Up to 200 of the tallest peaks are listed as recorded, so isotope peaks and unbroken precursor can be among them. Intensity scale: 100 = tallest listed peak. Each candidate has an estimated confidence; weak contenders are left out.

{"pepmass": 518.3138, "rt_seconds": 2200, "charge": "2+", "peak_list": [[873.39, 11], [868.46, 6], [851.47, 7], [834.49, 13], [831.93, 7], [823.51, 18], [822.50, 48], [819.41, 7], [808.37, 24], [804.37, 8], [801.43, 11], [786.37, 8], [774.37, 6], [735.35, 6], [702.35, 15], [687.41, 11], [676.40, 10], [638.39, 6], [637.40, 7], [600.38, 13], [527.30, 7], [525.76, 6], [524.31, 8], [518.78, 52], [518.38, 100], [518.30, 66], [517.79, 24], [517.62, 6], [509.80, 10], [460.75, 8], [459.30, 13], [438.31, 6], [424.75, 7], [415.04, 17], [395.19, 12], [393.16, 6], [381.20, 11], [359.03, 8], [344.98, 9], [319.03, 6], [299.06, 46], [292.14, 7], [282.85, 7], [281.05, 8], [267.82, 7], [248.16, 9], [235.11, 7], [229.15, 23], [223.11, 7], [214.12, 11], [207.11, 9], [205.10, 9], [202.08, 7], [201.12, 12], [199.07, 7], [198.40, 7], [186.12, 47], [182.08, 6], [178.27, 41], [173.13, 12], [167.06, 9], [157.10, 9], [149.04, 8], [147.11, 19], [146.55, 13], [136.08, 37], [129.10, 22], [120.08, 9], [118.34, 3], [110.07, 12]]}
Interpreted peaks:
- y1 +K, 147.11
- y2 +T, 248.16
- y4 +IY, 524.31
- y5 +I, 637.40
- y7 +GK, 822.50
- b2 +NV, 214.12
- y1-18, 129.10
- a2, 186.12
- precursor-17(2+), 509.80
- imm. Y, 136.08
- y7+i, 823.51
Sequence: NVGKIIYTK (confidence 95%)
Precursor mass error: +0.6 ppm
Intensity explained: 22%
Bonds covered: 5 of 8
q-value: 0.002
Protein's organism: Homo sapiens
Precursor neutral mass: 1034.613 Da
Order taken from the database: N1-V2, G3-K4, I6-Y7

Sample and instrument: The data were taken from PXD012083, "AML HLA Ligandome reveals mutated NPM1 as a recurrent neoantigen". In terms of species, the sample is from Homo sapiens. Sample details: clinical group: acute myeloid leukemia; extract: HLA-bound peptides (immunoprecipitation). There was no protease digestion in this experiment. Precursors were fragmented using HCD.